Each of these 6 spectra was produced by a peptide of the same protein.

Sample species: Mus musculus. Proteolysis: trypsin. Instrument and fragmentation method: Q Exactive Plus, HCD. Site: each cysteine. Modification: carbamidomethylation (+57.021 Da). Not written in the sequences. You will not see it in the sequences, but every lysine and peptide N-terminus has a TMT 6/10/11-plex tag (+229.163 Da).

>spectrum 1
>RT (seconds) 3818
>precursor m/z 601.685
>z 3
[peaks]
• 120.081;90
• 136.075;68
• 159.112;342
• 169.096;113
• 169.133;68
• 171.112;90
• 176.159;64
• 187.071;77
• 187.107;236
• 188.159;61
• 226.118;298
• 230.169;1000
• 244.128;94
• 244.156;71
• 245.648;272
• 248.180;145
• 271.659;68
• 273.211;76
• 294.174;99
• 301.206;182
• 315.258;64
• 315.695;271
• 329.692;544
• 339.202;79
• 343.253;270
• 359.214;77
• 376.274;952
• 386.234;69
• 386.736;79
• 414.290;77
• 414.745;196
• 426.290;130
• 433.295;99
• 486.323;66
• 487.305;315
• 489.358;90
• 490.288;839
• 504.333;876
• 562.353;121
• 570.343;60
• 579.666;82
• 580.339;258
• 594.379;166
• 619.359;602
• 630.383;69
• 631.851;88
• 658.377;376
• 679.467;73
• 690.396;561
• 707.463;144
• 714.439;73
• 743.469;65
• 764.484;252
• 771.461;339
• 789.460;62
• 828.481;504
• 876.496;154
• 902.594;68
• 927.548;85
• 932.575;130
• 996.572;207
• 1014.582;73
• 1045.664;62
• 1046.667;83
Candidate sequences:
1) LM[+15.9949]PALGVSVADQK 99%
Labelled peaks: 376.274 (y1); 504.333 (y2); 619.359 (y3); 690.396 (y4); 789.460 (y5); 876.496 (y6); 343.253 (b1); 490.288 (b2); 658.377 (b4); 771.461 (b5); 828.481 (b6); 927.548 (b7); 1014.582 (b8); 486.323 (y2-H2O); 487.305 (y2-NH3); 244.156 (y2-NH3 2+); 386.234 (y5-H2O 2+); 426.290 (b2-CH4SO); 594.379 (b4-CH4SO); 707.463 (b5-CH4SO); 764.484 (b6-CH4SO); 996.572 (b8-H2O); 315.258 (a1); 630.383 (a4); 743.469 (a5); 159.112 (int VS-CO); 169.096 (int PA); 171.112 (int LG); 187.071 (int AD); 187.107 (int VS); 226.118 (int GVS-H2O); 244.128 (int GVS); 339.202 (int PALG); 230.169 (intact tag)

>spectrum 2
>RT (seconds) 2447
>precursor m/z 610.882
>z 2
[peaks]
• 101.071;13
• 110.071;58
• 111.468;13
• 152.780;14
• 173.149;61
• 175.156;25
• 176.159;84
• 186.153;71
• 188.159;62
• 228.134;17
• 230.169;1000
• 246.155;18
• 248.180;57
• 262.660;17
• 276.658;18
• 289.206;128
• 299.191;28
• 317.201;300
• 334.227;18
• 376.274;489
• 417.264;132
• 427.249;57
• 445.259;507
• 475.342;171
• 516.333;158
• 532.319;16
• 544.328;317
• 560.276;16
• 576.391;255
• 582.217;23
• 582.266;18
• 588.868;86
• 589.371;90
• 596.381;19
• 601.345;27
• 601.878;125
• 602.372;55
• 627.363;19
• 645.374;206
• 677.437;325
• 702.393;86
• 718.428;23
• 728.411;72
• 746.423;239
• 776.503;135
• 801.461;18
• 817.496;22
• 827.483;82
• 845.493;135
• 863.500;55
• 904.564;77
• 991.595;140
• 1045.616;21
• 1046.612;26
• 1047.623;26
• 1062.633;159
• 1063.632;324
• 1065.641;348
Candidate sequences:
1) SQVTTVK 99%
Labelled peaks: 376.274 (y1); 475.342 (y2); 576.391 (y3); 677.437 (y4); 776.503 (y5); 904.564 (y6); 317.201 (b1); 445.259 (b2); 544.328 (b3); 645.374 (b4); 746.423 (b5); 845.493 (b6); 427.249 (b2-H2O); 627.363 (b4-H2O); 728.411 (b5-H2O); 827.483 (b6-H2O); 289.206 (a1); 417.264 (a2); 516.333 (a3); 718.428 (a5); 817.496 (a6); 601.878 (precursor-H2O 2+); 602.372 (precursor-NH3 2+); 228.134 (int QV); 101.071 (Imm-Q); 230.169 (intact tag)

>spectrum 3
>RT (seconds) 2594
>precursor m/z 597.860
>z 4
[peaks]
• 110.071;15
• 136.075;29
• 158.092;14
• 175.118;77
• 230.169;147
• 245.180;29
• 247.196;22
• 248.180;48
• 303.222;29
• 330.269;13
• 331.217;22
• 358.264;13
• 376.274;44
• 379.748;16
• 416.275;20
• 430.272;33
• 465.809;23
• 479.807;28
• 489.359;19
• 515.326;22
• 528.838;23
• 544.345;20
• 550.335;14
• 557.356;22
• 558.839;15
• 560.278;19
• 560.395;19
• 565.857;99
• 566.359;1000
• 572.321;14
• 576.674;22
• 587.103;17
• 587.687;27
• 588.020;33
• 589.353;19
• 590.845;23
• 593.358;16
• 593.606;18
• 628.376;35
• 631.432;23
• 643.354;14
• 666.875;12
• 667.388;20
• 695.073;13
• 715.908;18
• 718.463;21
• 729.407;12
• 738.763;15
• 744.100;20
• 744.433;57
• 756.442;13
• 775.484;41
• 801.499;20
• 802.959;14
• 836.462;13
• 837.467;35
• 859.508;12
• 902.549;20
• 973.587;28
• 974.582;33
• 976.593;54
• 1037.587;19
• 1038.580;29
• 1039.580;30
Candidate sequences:
1) GKNTVASSEAKPAATIR 99%
Labelled peaks: 175.118 (y1); 628.376 (y6); 528.838 (y8 2+); 593.358 (y9 2+); 715.908 (y12 2+); 379.748 (b3 2+); 430.272 (b4 2+); 479.807 (b5 2+); 515.326 (b6 2+); 558.839 (b7 2+); 666.875 (b9 2+); 587.687 (b11 3+); 667.388 (b14 3+); 738.763 (b16 3+); 158.092 (y1-NH3); 756.442 (y13-H2O 2+); 593.606 (precursor-NH3 4+); 230.169 (intact tag); 588.020 (b11 3+ 13C)

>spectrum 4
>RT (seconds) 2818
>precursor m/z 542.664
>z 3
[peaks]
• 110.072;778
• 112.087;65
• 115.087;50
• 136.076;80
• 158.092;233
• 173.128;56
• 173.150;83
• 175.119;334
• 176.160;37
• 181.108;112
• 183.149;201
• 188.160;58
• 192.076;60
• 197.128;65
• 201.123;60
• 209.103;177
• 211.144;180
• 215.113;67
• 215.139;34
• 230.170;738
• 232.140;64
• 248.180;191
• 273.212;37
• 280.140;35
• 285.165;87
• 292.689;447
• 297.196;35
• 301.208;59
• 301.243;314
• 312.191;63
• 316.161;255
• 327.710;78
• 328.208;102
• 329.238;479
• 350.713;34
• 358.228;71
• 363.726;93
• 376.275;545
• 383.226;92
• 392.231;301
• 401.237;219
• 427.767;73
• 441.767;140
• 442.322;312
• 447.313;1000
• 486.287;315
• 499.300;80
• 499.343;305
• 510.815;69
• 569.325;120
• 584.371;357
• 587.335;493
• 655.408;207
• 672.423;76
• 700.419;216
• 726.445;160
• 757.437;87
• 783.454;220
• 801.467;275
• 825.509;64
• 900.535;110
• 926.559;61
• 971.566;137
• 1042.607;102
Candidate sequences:
1) AGQTITVAAHAK 90%
Labelled peaks: 376.275 (y1); 447.313 (y2); 584.371 (y3); 292.689 (y3 2+); 655.408 (y4); 328.208 (y4 2+); 726.445 (y5); 363.726 (y5 2+); 825.509 (y6); 926.559 (y7); 301.208 (b1); 358.228 (b2); 486.287 (b3); 587.335 (b4); 700.419 (b5); 801.467 (b6); 900.535 (b7); 971.566 (b8); 1042.607 (b9); 569.325 (b4-H2O); 783.454 (b6-H2O); 273.212 (a1); 672.423 (a5); 173.128 (int TV-CO); 181.108 (int AH-CO); 197.128 (int TI-H2O); 201.123 (int TV); 209.103 (int AH); 215.139 (int TI); 280.140 (int AAH); 110.072 (Imm-H); 230.170 (intact tag)

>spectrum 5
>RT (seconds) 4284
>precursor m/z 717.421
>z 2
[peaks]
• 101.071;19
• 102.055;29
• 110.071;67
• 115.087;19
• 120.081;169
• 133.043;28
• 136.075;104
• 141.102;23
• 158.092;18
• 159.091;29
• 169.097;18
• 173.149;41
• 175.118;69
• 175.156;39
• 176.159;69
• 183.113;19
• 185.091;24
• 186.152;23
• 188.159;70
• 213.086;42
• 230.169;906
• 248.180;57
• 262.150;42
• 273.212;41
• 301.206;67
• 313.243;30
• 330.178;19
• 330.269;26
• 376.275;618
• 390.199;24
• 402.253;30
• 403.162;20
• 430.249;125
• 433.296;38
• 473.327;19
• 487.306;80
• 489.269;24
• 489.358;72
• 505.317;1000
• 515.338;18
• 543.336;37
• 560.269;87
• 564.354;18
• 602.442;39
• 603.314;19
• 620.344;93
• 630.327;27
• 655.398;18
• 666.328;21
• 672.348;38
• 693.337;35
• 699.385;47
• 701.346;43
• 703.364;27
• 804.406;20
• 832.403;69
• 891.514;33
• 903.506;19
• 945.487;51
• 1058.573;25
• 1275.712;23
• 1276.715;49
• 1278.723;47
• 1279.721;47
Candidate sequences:
1) AEICELLK 99%
Labelled peaks: 376.275 (y1); 489.358 (y2); 602.442 (y3); 891.514 (y5); 301.206 (b1); 430.249 (b2); 543.336 (b3); 703.364 (b4); 832.403 (b5); 945.487 (b6); 1058.573 (b7); 273.212 (a1); 402.253 (a2); 515.338 (a3); 804.406 (a5); 403.162 (int EIC); 102.055 (Imm-E); 133.043 (Imm-C(cam)); 230.169 (intact tag)

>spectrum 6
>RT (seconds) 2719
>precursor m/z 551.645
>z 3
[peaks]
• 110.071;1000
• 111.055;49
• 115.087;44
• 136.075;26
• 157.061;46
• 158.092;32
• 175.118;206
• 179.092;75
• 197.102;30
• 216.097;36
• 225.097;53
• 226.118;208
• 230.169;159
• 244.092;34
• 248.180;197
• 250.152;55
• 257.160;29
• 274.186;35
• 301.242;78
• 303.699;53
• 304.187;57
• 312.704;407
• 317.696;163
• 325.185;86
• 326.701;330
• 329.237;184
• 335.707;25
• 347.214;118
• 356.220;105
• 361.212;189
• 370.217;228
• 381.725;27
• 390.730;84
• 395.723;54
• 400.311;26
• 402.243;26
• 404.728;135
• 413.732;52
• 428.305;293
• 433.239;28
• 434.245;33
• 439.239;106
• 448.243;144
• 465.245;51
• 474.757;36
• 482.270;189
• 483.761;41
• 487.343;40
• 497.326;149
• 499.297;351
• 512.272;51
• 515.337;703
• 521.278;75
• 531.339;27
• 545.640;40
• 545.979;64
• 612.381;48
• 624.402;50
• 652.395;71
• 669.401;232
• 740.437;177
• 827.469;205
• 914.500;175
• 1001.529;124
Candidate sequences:
1) VVSHSSSAGLPQVR 99%
Labelled peaks: 175.118 (y1); 274.186 (y2); 402.243 (y3); 499.297 (y4); 250.152 (y4 2+); 612.381 (y5); 669.401 (y6); 740.437 (y7); 827.469 (y8); 914.500 (y9); 1001.529 (y10); 329.237 (b1); 428.305 (b2); 515.337 (b3); 652.395 (b4); 326.701 (b4 2+); 370.217 (b5 2+); 413.732 (b6 2+); 521.278 (b9 2+); 158.092 (y1-NH3); 257.160 (y2-NH3); 482.270 (y4-NH3); 497.326 (b3-H2O); 317.696 (b4-H2O 2+); 361.212 (b5-H2O 2+); 404.728 (b6-H2O 2+); 448.243 (b7-H2O 2+); 483.761 (b8-H2O 2+); 512.272 (b9-H2O 2+); 301.242 (a1); 400.311 (a2); 487.343 (a3); 624.402 (a4); 545.640 (precursor-H2O 3+); 197.102 (int SH-CO); 216.097 (int SAG); 225.097 (int SH); 226.118 (int PQ); 325.185 (int PQV); 110.071 (Imm-H); 230.169 (intact tag); 545.979 (precursor-H2O 3+ 13C)

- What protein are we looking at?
  Nuclear factor related to kappa-B-binding protein (Nfrkb, Q6PIJ4).

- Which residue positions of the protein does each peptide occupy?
  AEICELLK (597-604), VVSHSSSAGLPQVR (790-803), SQVTTVK (980-986), LMPALGVSVADQK (1057-1069), GKNTVASSEAKPAATIR (1070-1086), AGQTITVAAHAK (1098-1109).

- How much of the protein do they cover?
  71 of 1296 residues (5%).